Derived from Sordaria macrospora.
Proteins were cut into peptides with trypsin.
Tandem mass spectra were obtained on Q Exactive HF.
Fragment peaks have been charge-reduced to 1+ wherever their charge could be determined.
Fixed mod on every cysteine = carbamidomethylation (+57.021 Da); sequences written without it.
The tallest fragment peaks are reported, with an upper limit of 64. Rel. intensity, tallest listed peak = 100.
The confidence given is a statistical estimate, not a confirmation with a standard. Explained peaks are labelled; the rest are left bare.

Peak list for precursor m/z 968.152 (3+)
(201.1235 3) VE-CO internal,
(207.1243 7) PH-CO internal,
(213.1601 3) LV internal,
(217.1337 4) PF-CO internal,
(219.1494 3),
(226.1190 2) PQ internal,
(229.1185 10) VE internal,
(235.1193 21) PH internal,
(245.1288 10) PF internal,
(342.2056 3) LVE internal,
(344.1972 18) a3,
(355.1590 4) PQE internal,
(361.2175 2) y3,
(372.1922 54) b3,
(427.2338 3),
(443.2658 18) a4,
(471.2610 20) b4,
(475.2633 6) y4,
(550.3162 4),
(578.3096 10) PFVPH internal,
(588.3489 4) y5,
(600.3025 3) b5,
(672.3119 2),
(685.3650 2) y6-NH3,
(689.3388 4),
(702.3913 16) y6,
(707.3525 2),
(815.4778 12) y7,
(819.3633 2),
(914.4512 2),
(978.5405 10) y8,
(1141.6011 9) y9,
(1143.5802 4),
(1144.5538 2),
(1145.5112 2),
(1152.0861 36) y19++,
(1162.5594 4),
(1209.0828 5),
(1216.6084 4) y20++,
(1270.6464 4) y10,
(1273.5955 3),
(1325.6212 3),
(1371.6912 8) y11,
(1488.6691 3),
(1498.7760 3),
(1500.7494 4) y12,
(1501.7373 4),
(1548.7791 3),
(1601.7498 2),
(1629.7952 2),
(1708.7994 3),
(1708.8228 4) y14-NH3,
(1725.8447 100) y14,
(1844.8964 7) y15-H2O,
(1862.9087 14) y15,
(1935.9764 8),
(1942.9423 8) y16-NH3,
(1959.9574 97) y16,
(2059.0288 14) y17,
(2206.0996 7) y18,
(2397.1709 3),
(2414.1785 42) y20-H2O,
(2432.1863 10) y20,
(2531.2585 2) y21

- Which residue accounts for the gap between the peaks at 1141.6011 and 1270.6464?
  The peaks are 129.0453 apart, matching glutamate (E) with residue mass 129.0426.

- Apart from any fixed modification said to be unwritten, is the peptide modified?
  Yes, the following: cyclisation to pyroglutamate on the N-terminus.

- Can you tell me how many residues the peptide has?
  It contains 24 residues.

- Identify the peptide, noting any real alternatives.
  1. (pyro)-QFLVEPFVPHPQETEYYININSVR (confident)

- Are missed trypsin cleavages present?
  Zero.